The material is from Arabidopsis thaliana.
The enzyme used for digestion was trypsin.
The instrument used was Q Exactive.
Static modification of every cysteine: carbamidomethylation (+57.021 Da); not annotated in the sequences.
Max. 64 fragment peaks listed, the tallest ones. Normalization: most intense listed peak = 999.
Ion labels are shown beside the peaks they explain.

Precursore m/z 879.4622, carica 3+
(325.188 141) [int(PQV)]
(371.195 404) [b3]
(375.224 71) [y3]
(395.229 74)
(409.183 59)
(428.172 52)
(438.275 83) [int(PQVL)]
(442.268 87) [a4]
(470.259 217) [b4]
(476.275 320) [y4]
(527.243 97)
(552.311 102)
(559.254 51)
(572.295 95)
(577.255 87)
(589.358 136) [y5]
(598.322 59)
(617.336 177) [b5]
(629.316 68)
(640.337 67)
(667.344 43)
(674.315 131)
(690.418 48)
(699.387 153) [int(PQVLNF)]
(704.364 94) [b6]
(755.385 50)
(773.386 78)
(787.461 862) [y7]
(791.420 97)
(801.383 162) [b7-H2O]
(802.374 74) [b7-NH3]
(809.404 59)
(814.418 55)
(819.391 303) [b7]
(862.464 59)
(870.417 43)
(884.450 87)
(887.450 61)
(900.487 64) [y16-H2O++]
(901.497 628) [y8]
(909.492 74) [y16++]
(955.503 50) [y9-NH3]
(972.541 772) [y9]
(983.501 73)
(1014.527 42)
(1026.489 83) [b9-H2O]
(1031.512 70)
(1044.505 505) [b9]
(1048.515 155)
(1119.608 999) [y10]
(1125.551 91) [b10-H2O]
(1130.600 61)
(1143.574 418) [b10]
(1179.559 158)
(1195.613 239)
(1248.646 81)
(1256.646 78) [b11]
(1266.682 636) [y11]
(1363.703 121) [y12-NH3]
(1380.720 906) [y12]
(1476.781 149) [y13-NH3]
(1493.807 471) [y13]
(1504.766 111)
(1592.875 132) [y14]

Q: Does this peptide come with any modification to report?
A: No modification to report.

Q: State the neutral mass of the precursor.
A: Neutral mass: 2635.365 Da; formula: (m/z − 1.00728) × 3.

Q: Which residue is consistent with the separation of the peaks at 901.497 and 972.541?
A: The match is alanine (A): gap 71.044, residue mass 71.037.

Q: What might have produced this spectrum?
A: LEQVFSDPQVLNFFANPTITVEK (secure)

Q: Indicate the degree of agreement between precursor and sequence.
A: m/z (calc) = 879.4584; error = +4.3 ppm.